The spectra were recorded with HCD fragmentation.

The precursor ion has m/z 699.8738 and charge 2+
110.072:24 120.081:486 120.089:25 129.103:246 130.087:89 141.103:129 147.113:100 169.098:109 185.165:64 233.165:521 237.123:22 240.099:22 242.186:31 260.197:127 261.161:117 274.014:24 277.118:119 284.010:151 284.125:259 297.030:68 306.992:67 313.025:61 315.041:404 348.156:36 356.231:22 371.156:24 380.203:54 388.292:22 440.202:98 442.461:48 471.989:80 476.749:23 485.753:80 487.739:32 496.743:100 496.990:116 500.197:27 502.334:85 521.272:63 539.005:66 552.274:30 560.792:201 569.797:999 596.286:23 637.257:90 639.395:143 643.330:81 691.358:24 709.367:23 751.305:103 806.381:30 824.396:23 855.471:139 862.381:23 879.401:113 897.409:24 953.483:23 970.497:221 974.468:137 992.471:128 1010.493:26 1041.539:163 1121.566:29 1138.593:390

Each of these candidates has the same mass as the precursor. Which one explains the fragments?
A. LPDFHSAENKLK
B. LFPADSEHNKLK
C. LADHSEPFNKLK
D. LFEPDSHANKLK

B, peptide LFPADSEHNKLK.

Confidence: 99%
Peaks accounted for: 147.113 = y1, 260.197 = y2, 388.292 = y3, 502.334 = y4, 639.395 = y5, 855.471 = y7, 970.497 = y8, 485.753 = y8 2+, 1041.539 = y9, 521.272 = y9 2+, 1138.593 = y10, 569.797 = y10 2+, 643.330 = y11 2+, 261.161 = b2, 897.409 = b8, 129.103 = y1-H2O, 130.087 = y1-NH3, 242.186 = y2-H2O, 476.749 = y8-H2O 2+, 1121.566 = y10-NH3, 560.792 = y10-H2O 2+, 879.401 = b8-H2O, 440.202 = b8-H2O 2+, 233.165 = a2, 691.358 = precursor-NH3 2+, 141.103 = int PA-CO, 169.098 = int PA, 284.125 = int PAD, 356.231 = int NKL, 371.156 = int PADS, 380.203 = int HNK, 500.197 = int PADSE, 637.257 = int PADSEH, 110.072 = imm(H), 120.081 = imm(F)